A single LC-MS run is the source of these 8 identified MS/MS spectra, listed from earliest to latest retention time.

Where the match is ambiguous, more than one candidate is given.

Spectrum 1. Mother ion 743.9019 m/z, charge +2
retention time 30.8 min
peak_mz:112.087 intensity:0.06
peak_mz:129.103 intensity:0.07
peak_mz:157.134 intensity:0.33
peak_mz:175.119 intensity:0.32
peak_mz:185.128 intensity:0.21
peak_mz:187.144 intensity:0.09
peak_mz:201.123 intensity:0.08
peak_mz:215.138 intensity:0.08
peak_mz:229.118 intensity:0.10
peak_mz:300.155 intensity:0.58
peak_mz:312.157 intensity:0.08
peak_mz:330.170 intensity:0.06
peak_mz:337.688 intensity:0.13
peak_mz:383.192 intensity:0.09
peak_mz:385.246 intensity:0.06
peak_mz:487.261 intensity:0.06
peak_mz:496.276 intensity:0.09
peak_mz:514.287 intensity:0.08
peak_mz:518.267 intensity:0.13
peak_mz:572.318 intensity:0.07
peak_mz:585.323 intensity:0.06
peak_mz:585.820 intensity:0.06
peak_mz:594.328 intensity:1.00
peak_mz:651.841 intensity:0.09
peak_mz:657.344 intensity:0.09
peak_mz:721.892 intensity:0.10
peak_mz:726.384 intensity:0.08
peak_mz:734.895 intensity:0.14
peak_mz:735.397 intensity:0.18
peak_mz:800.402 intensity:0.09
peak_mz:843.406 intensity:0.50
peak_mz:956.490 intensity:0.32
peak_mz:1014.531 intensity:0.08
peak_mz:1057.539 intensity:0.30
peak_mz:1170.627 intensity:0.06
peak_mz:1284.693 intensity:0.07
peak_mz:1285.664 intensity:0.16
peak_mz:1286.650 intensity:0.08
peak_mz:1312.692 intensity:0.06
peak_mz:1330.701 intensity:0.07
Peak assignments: y(1) +R (175.119) | y(4) +SQQ (518.267) | y(8)^2+ (487.261) | y(10)^2+ +LT (594.328) | y(11)^2+ +D (651.841) | b(2) +AL (185.128) | b(3) +D (300.155) | b(5) +LT (514.287) | b(12) (1312.692) | y(5)-NH3 (657.344) | y(7)-NH3 (843.406) | y(8)-NH3 (956.490) | y(9)-NH3 (1057.539) | y(10)-NH3 (1170.627) | y(10)-H2O^2+ (585.323) | y(10)-NH3^2+ (585.820) | b(5)-H2O (496.276) | a(2) (157.134) | a(12) (1284.693) | parent-H2O^2+ (734.895) | internal LT-CO (187.144) | internal LD-CO (201.123) | internal LT (215.138) | internal LD (229.118) | internal LTLG (385.246) | immonium R-NH3 (112.087) | parent-H2O^2+ iso1 (735.397)
Best candidate: ALDLTLGERSQQR, probability 90%

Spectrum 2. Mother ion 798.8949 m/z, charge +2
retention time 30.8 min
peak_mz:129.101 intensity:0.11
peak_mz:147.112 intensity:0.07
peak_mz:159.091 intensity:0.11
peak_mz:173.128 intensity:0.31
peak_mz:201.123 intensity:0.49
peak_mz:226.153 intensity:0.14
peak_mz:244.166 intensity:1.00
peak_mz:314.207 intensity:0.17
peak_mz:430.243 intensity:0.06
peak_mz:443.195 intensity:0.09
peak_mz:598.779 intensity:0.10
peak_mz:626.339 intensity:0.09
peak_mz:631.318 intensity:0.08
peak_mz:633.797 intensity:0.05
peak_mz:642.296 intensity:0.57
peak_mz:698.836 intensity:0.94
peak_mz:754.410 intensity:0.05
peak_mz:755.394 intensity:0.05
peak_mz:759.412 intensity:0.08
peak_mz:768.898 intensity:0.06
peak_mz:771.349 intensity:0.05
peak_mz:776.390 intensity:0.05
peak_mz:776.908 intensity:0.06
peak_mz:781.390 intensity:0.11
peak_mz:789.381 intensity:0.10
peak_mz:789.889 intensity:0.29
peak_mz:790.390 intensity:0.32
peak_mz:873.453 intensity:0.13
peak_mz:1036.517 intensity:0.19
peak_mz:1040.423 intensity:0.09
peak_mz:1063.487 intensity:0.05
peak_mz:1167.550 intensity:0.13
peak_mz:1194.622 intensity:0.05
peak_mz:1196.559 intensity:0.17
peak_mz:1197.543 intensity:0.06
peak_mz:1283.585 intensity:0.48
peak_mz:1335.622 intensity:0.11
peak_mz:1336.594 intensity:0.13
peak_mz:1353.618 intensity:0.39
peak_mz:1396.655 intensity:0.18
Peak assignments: y(1) +K (147.112) | y(2) +P (244.166) | y(3) +W (430.243) | y(5) +NS (631.318) | y(6) +K (759.412) | y(7) +N (873.453) | y(8) +Y (1036.517) | y(9) +C(+57.02) (1196.559) | y(9)^2+ (598.779) | y(10) +S (1283.585) | y(10)^2+ (642.296) | y(11) +I (1396.655) | y(11)^2+ (698.836) | b(2) +SI (201.123) | b(3) +I (314.207) | b(10) (1167.550) | b(11) +W (1353.618) | y(1)-H2O (129.101) | y(2)-H2O (226.153) | b(9)-NH3 (1063.487) | b(11)-H2O (1335.622) | b(11)-NH3 (1336.594) | a(2) (173.128) | parent-H2O^2+ (789.889) | parent-NH3^2+ (790.390) | immonium W (159.091)
Best candidate: SIISC(+57.02)YNKNSWPK, probability 99%

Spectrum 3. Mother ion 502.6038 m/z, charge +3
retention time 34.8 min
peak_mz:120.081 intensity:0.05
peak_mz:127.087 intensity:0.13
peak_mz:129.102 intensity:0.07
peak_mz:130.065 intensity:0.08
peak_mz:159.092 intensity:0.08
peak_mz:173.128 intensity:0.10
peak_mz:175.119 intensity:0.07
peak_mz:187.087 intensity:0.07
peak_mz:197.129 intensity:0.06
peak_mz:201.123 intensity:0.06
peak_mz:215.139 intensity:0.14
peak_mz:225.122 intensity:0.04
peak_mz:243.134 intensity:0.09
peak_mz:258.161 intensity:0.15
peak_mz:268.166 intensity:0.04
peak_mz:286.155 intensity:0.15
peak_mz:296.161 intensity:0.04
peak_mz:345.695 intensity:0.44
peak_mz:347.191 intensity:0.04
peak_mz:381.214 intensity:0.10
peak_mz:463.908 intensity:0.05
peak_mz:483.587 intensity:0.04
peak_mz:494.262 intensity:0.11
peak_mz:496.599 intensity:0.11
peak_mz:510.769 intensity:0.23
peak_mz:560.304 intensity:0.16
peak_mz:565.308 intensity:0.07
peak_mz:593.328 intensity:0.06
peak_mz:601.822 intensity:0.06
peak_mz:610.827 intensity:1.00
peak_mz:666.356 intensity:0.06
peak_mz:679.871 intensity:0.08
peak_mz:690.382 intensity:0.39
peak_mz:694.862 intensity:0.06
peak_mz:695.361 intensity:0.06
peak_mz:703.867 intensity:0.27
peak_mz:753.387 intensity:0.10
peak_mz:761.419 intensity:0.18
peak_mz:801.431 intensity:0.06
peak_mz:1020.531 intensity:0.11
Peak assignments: y(1) +R (175.119) | y(9) (1020.531) | y(9)^2+ (510.769) | y(10)^2+ +V (560.304) | y(11)^2+ +T (610.827) | y(12)^2+ +W (703.867) | b(2) +VW (286.155) | y(11)-H2O^2+ (601.822) | y(12)-H2O^2+ (694.862) | y(12)-NH3^2+ (695.361) | a(2) (258.161) | parent-H2O^3+ (496.599) | internal TV-CO (173.128) | internal TV (201.123) | immonium W (159.092)
Best candidate: VWTVSSSDKLLDR, probability 90%

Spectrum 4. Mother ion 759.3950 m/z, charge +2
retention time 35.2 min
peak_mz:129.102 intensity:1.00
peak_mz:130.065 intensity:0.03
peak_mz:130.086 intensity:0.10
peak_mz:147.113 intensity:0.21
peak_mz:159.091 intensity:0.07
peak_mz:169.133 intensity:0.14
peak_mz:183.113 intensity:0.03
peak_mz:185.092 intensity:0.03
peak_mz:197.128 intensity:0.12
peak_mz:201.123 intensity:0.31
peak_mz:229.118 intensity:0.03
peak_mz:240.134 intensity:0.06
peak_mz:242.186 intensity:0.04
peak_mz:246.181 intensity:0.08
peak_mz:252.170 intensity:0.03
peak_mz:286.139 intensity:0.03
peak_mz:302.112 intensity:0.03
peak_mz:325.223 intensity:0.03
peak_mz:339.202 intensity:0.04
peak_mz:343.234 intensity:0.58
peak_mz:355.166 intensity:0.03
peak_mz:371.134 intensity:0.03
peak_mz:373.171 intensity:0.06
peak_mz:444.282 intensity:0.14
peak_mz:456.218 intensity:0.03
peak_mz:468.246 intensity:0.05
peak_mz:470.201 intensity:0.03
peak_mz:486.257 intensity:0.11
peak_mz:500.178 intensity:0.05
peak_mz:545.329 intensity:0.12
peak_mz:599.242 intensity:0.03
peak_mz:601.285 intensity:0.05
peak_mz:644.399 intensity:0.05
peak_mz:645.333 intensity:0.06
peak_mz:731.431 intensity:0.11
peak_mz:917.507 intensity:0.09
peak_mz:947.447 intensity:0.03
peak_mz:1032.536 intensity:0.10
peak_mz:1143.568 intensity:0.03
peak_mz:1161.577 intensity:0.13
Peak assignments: y(1) +K (147.113) | y(2) +V (246.181) | y(3) +P (343.234) | y(4) +T (444.282) | y(5) +T (545.329) | y(6) +V (644.399) | y(7) +S (731.431) | y(8) +W (917.507) | y(9) +D (1032.536) | y(10) +E (1161.577) | y(11)^2+ +K (645.333) | b(2) +DL (229.118) | b(4) +KE (486.257) | b(5) +D (601.285) | y(1)-H2O (129.102) | y(1)-NH3 (130.086) | y(3)-H2O (325.223) | y(10)-H2O (1143.568) | b(3)-H2O (339.202) | b(4)-H2O (468.246) | a(2) (201.123) | internal PV-CO (169.133) | internal PV (197.128) | internal LK (242.186) | internal DW (302.112) | internal KED (373.171) | immonium W (159.091)
Best candidate: DLKEDWSVTTPVK, probability 99%

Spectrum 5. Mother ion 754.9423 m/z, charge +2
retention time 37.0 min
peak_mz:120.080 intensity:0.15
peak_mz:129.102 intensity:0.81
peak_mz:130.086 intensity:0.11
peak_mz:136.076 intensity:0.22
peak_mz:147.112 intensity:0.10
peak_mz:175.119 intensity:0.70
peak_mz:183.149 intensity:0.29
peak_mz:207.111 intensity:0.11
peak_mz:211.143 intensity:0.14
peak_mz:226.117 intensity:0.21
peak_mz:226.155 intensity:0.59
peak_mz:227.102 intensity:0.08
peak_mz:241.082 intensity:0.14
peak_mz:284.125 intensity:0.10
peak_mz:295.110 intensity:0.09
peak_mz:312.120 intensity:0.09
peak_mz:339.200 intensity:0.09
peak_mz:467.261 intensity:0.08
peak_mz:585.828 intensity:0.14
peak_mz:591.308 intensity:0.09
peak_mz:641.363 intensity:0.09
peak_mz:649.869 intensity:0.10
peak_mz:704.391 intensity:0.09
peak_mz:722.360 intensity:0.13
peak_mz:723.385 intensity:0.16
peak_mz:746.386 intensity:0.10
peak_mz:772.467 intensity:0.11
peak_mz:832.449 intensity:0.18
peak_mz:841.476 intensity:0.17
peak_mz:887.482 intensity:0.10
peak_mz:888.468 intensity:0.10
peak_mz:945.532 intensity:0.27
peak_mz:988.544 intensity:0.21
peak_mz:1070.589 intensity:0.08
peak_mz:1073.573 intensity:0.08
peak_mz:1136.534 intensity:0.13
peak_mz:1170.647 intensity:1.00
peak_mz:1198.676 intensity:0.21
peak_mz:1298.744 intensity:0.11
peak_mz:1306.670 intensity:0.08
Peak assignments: y(1) +R (175.119) | y(5) (591.308) | y(6) +L (704.391) | y(7) +Q (832.449) | y(8) +L (945.532) | y(10) +PQ (1170.647) | y(10)^2+ (585.828) | y(11) +K (1298.744) | y(11)^2+ (649.869) | b(2) +LP (211.143) | y(11)-NH3^2+ (641.363) | a(2) (183.149) | internal PQ (226.117) | internal PK (226.155) | internal PQL (339.200) | internal PQLQ (467.261)
Best candidate: LPKPQLQLTLSDR, probability 99%

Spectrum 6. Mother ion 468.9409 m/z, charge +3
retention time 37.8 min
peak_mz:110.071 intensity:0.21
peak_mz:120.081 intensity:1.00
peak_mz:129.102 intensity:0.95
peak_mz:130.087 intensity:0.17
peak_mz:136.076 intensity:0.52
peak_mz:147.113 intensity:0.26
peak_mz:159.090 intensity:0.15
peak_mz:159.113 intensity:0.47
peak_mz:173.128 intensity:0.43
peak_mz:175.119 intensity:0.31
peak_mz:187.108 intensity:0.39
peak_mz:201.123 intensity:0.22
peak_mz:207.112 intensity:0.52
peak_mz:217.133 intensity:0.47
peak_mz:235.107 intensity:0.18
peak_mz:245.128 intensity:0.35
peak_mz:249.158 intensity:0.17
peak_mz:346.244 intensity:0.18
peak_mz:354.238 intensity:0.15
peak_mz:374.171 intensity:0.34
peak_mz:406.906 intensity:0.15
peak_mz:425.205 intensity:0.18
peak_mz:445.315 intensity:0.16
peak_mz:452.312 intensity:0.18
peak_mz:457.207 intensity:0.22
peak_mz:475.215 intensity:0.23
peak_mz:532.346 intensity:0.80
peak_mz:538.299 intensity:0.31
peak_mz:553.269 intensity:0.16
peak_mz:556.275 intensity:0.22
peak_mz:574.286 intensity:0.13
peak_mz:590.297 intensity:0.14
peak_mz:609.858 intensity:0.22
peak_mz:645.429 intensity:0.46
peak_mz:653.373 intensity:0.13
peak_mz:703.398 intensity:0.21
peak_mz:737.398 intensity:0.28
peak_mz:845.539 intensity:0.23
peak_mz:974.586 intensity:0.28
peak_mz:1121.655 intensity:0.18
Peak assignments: y(1) +K (147.113) | y(3) +KA (346.244) | y(4) +V (445.315) | y(5) +S (532.346) | y(6) +I (645.429) | y(8) +TV (845.539) | y(9) +E (974.586) | y(10) +F (1121.655) | y(11)^2+ +P (609.858) | y(11)^3+ (406.906) | y(12)^2+ +S (653.373) | b(2) +VS (187.108) | y(1)-H2O (129.102) | y(1)-NH3 (130.087) | y(2)-NH3 (201.123) | a(2) (159.113) | internal PF-CO (217.133) | internal PF (245.128) | internal PFE (374.171) | internal PFET (475.215) | internal PFETV (574.286) | immonium F (120.081)
Best candidate: VSPFETVISVKAK, probability 99%

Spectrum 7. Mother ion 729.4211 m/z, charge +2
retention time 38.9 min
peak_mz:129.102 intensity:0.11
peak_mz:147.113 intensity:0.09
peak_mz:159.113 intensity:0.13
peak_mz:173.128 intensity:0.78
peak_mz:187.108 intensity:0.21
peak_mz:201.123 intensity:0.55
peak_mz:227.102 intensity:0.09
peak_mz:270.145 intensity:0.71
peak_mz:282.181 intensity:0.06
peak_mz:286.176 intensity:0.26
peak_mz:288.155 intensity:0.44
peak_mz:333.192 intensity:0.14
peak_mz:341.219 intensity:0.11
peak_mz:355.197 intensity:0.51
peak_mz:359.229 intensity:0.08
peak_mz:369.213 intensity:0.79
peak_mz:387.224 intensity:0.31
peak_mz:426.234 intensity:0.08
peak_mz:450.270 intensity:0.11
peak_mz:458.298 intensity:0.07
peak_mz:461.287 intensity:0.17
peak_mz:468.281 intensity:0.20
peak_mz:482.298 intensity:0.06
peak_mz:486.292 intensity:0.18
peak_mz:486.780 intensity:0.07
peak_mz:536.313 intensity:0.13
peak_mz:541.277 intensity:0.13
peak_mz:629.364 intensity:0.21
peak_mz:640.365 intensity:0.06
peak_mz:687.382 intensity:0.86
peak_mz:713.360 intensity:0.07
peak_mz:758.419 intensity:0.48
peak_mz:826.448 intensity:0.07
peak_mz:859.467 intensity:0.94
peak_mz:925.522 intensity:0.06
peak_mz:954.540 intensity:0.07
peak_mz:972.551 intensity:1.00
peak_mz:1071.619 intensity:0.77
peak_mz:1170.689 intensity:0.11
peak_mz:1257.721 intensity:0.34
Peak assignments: y(1) +K (147.113) | y(2) +W (333.192) | y(3) +K (461.287) | y(5) +PE (687.382) | y(6) +A (758.419) | y(7) +T (859.467) | y(8) +L (972.551) | y(8)^2+ (486.780) | y(9) +V (1071.619) | y(9)^2+ (536.313) | y(10) +V (1170.689) | y(11) +S (1257.721) | y(11)^2+ (629.364) | b(2) +SI (201.123) | b(3) +S (288.155) | b(4) +V (387.224) | b(5) +V (486.292) | y(1)-H2O (129.102) | y(8)-H2O (954.540) | b(3)-H2O (270.145) | b(4)-H2O (369.213) | b(5)-H2O (468.281) | a(2) (173.128) | a(4) (359.229) | a(5) (458.298) | internal SV-CO (159.113) | internal SV (187.108) | internal PE (227.102) | internal SVV (286.176) | internal PEK (355.197) | internal APEK (426.234) | internal PEKW (541.277)
Best candidate: SISVVLTAPEKWK, probability 99%

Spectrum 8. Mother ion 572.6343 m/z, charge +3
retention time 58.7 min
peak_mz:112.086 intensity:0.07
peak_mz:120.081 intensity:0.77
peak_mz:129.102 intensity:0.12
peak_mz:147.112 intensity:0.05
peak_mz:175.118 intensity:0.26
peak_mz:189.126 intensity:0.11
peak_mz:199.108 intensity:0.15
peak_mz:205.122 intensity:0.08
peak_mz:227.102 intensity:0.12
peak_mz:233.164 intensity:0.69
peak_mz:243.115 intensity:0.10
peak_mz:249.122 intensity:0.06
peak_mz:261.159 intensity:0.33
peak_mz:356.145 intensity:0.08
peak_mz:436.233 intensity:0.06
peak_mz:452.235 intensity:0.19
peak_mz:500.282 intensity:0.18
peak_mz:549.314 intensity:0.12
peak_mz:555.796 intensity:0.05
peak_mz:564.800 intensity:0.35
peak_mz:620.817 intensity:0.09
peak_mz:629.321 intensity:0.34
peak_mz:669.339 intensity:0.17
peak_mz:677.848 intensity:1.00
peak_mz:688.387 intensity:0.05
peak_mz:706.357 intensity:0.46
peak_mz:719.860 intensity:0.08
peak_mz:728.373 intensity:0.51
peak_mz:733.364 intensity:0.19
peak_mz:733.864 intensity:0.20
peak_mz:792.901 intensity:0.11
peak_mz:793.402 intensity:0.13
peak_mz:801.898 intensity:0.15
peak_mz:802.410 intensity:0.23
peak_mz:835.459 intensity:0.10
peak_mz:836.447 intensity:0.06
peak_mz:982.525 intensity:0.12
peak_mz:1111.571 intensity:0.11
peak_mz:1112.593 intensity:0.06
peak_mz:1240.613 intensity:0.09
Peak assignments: y(1) +R (175.118) | y(3) +FN (436.233) | y(4) +I (549.314) | y(7)^2+ +FFR (500.282) | y(8)^2+ +E (564.800) | y(9)^2+ +E (629.321) | y(10)^2+ +P (677.848) | y(10)^3+ (452.235) | y(11)^2+ +T (728.373) | y(12)^2+ +F (801.898) | b(2) +LF (261.159) | y(5)-NH3 (688.387) | y(6)-NH3 (835.459) | y(7)-NH3 (982.525) | y(8)-NH3 (1111.571) | y(8)-H2O^2+ (555.796) | y(9)-NH3 (1240.613) | y(10)-NH3^2+ (669.339) | y(11)-NH3^2+ (719.860) | y(12)-H2O^2+ (792.901) | a(2) (233.164) | internal TP (199.108) | internal PE (227.102) | internal FT (249.122) | internal PEE (356.145) | immonium R-NH3 (112.086) | immonium F (120.081) | y(12)-H2O^2+ iso1 (793.402)
Best candidate: LFTPEEFFRIFNR, probability 99%

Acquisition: Sample conditions: run type: standard. Peptides were fragmented with HCD. These are synthetic peptides, not a digest.